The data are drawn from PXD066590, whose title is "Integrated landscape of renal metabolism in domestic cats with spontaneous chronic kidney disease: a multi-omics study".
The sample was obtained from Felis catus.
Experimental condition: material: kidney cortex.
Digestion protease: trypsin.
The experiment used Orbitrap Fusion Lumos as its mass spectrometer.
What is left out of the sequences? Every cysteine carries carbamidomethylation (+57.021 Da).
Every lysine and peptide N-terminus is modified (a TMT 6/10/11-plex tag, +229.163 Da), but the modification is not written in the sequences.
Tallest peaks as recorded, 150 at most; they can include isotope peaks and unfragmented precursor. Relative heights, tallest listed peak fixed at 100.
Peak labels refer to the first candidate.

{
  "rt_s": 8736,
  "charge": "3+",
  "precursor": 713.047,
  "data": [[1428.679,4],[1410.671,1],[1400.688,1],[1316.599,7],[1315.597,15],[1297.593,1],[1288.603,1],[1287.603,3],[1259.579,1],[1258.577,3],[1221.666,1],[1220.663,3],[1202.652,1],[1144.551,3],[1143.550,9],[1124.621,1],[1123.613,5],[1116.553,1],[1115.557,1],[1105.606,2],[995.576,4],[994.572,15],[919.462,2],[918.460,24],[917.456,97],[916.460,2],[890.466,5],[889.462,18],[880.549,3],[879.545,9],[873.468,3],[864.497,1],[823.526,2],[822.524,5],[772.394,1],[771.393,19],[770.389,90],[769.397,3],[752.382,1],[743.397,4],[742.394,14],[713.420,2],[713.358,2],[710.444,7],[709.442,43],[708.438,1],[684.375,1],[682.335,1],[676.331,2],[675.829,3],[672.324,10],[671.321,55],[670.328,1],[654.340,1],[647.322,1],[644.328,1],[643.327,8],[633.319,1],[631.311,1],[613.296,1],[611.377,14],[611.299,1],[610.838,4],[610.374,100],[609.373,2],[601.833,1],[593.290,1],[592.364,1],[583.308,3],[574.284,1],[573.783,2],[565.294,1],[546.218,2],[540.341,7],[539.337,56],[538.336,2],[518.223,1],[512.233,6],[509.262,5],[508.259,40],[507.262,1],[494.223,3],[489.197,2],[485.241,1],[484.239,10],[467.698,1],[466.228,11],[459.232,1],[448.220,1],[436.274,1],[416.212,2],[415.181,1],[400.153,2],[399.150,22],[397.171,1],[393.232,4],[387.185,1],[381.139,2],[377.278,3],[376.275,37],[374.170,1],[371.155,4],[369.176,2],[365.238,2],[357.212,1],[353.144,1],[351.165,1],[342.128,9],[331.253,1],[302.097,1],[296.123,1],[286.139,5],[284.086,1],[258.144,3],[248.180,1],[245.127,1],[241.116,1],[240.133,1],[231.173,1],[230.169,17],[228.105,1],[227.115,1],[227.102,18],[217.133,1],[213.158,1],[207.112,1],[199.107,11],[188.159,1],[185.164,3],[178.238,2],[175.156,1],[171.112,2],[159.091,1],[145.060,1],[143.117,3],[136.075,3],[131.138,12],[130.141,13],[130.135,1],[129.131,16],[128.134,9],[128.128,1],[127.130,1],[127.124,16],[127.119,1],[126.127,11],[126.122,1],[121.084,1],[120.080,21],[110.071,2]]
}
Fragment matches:
376.275 y1
539.337 y2
610.374 y3
709.442 y4
822.524 y5
879.545 y6
994.572 y7
1123.613 y8
1220.663 y9
610.838 y9^2
684.375 y10^2
393.232 b1
508.259 b2
671.321 b3
770.389 b4
917.456 b5
1143.550 b7
1258.577 b8
1315.597 b9
1428.679 b10
592.364 y3-H2O
1105.606 y8-H2O
1202.652 y9-H2O
601.833 y9-H2O^2
752.382 b4-H2O
1297.593 b9-H2O
1410.671 b10-H2O
365.238 a1
643.327 a3
742.394 a4
889.462 a5
1115.557 a7
1287.603 a9
1400.688 a10
143.117 int(GL-CO)
171.112 int(GL)
185.164 int(LV-CO)
199.107 int(PE-CO)
213.158 int(LV)
217.133 int(FP-CO)
227.102 int(PE)
245.127 int(FP)
284.086 int(EN[+0.9840]G-H2O)
286.139 int(N[+0.9840]GL)
302.097 int(EN[+0.9840]G)
342.128 int(PEN[+0.9840])
374.170 int(FPE)
399.150 int(PEN[+0.9840]G)
415.181 int(EN[+0.9840]GL)
489.197 int(FPEN[+0.9840])
507.262 int(YVFP)
512.233 int(PEN[+0.9840]GL)
611.299 int(PEN[+0.9840]GLV)
120.080 imm(F)
136.075 imm(Y)
230.169 tag ion
126.122 tag reporter
126.127 tag reporter
127.119 tag reporter
127.124 tag reporter
127.130 tag reporter
128.128 tag reporter
128.134 tag reporter
129.131 tag reporter
130.135 tag reporter
130.141 tag reporter
131.138 tag reporter
121.084 imm(F)+i
228.105 int(PE)+i
231.173 tag ion+i
377.278 y1+i
400.153 int(PEN[+0.9840]G)+i
509.262 b2+i
540.341 y2+i
611.377 y3+i
644.328 a3+i
672.324 b3+i
710.444 y4+i
743.397 a4+i
771.393 b4+i
772.394 b4+2i
823.526 y5+i
880.549 y6+i
890.466 a5+i
918.460 b5+i
919.462 b5+2i
995.576 y7+i
1116.553 a7+i
1124.621 y8+i
1144.551 b7+i
1221.666 y9+i
1259.579 b8+i
1288.603 a9+i
1316.599 b9+i
Putative peptide: YDYVFPEN[+0.9840]GLVAYK
Assignment confidence: secure, 99%
Calculated monoisotopic mass: 2136.1185 Da
Matched intensity: 91%
Cleavages seen: 13 of 13
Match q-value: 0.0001
Protein: Phosphomannomutase (PMM2, A0ABI7WPV6)
Protein positions: 64-77
Taxon: Felis catus
Precursor neutral mass: 2136.119 Da
Order not shown by the fragments: none